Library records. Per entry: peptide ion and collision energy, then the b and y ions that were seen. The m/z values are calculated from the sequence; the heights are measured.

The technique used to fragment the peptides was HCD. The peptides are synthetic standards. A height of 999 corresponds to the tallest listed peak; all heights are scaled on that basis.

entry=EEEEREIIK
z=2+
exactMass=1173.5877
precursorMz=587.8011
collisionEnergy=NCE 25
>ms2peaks
147.113;759 (y_1),259.092;130 (b_2),260.197;490 (y_2),373.281;70 (y_3)
388.135;50 (b_3),394.237;70 (y_6++),401.664;30 (b_6++),458.206;120 (b_7++)
458.759;190 (y_7++),502.324;20 (y_4),514.748;20 (b_8++),517.178;20 (b_4)
523.280;310 (y_8++),658.425;80 (y_5),673.279;20 (b_5),787.467;130 (y_6)
802.321;240 (b_6),915.405;839 (b_7),916.510;120 (y_7),1028.490;999 (b_8)
$$$$

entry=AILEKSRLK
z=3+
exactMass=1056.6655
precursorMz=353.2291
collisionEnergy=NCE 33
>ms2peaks
147.113;80 (y_1),185.128;150 (b_2),252.169;20 (y_4++),260.197;30 (y_2)
316.216;190 (y_5++),380.737;180 (y_6++),416.298;70 (y_3),437.279;400 (y_7++)
493.821;40 (y_8++),503.330;899 (y_4),631.425;999 (y_5),760.468;639 (y_6)
873.552;70 (y_7)
$$$$

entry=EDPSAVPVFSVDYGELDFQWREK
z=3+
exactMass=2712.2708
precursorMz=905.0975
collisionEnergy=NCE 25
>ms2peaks
245.077;20 (b_2),500.199;40 (b_5),599.267;150 (b_6),886.418;20 (y_14++)
959.952;30 (y_15++),1009.486;10 (y_16++),1058.013;999 (y_17++),1107.547;120 (y_18++)
1143.066;50 (y_19++),1186.582;40 (y_20++),1235.108;70 (y_21++),1470.701;10 (y_11)
$$$$

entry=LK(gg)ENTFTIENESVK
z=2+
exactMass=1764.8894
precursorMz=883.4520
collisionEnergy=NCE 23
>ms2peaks
147.113;120 (y_1),246.181;40 (y_2),333.213;120 (y_3),356.229;569 (b_2)
462.256;80 (y_4),485.272;330 (b_3),576.299;170 (y_5),599.315;160 (b_4)
700.362;220 (b_5),705.341;380 (y_6),818.425;260 (y_7),826.910;639 (y_13++)
847.431;340 (b_6),919.473;569 (y_8),948.479;110 (b_7),1061.563;230 (b_8)
1066.542;470 (y_9),1167.589;310 (y_10),1190.605;110 (b_9),1281.632;370 (y_11)
1410.675;999 (y_12),1433.691;80 (b_11),1619.791;40 (b_13)
$$$$

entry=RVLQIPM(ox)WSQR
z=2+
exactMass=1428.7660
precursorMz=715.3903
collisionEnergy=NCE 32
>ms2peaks
175.119;818 (y_1),256.177;36 (b_2),303.178;73 (y_2),354.232;36 (b_6++)
369.261;91 (b_3),390.210;109 (y_3),497.319;236 (b_4),576.289;109 (y_4)
610.404;999 (b_5),820.377;200 (y_6),854.492;109 (b_7),933.461;73 (y_7)
1040.571;73 (b_8),1061.520;54 (y_8),1127.603;73 (b_9),1174.604;73 (y_9)
1255.662;91 (b_10),1273.672;109 (y_10)
$$$$

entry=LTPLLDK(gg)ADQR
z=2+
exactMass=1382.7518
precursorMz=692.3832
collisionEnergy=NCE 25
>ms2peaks
175.119;20 (y_1),215.139;40 (b_2),303.178;80 (y_2),418.204;20 (y_3)
425.276;10 (b_4),480.249;10 (y_7++),489.242;20 (y_4),538.360;10 (b_5)
585.317;999 (y_9++),635.841;80 (y_10++),731.379;30 (y_5),846.406;80 (y_6)
959.490;80 (y_7),1072.575;20 (y_8),1081.589;10 (b_9),1169.627;100 (y_9)
$$$$